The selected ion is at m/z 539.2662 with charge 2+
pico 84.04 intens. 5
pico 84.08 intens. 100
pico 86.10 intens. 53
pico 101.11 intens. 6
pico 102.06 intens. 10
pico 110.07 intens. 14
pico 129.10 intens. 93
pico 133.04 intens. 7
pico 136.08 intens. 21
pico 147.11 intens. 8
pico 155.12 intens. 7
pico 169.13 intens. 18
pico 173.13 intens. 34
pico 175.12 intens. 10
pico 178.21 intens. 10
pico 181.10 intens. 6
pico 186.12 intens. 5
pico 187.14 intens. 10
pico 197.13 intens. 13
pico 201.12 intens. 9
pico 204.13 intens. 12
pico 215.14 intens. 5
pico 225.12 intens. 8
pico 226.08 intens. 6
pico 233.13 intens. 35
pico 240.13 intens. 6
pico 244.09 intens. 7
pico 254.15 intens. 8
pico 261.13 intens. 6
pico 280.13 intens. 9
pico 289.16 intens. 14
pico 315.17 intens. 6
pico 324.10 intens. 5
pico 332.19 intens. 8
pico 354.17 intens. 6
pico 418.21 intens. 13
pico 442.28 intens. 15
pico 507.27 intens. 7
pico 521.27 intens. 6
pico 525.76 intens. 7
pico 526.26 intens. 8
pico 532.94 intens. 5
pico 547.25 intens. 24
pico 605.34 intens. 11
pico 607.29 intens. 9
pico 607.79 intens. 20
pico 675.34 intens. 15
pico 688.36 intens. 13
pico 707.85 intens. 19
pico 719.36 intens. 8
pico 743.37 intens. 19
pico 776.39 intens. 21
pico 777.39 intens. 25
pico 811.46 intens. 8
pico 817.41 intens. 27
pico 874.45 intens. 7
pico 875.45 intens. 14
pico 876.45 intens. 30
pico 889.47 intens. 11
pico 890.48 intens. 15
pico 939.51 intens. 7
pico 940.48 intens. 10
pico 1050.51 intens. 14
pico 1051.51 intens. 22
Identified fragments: y1 147.11, y2 204.13, y3 332.19, y6 688.36, y7 817.41, b2 261.13, y1-H2O 129.10, y2-H2O 186.12, y3-NH3 315.17, b2-CH4SO 197.13, a2 233.13, prec-CH4SO++ 507.27, imm E-H2O 84.04, imm K-NH3 84.08, imm L/I 86.10, imm K 101.11, imm E 102.06
Candidate sequences:
#1 M(+15.99)IENELQGK, probability 99%
Matched intensity: 41% | Backbone bonds with an ion: 5 of 8

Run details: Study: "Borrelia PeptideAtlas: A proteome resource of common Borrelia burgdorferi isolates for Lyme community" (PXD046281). Sample source (organism): Borreliella burgdorferi. Recorded for this sample: run type: fraction series; strain: B31-5A4; extract: total proteome, high pH reversed-phase fractionation; fraction: fraction 6.